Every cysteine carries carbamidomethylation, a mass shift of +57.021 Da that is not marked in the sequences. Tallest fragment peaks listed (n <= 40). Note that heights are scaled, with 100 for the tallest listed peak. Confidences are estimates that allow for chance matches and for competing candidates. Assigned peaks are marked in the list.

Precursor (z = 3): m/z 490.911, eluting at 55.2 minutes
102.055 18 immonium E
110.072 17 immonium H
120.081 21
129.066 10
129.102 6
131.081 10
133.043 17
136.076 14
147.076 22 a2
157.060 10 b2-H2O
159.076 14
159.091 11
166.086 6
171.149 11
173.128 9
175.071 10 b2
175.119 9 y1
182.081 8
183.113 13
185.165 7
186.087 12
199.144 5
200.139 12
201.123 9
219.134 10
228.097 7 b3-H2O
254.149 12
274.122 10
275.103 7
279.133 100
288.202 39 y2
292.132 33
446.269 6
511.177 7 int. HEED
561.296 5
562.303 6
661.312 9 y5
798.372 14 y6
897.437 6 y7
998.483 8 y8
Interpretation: SSANITVHEEDLR, 99%
Modified residues: none
Matched intensity: 32%
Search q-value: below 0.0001
Organism: Danio rerio
Measured neutral mass: 1469.711 Da
Residues whose order the peaks leave open: A3-I5, E9-D11

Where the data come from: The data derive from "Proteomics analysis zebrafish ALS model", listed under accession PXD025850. Organism(s): Danio rerio. The sample: material: whole larvae; time: 6 days post fertilization. The proteins had been digested by trypsin. Measurements were performed with Q Exactive as the instrument.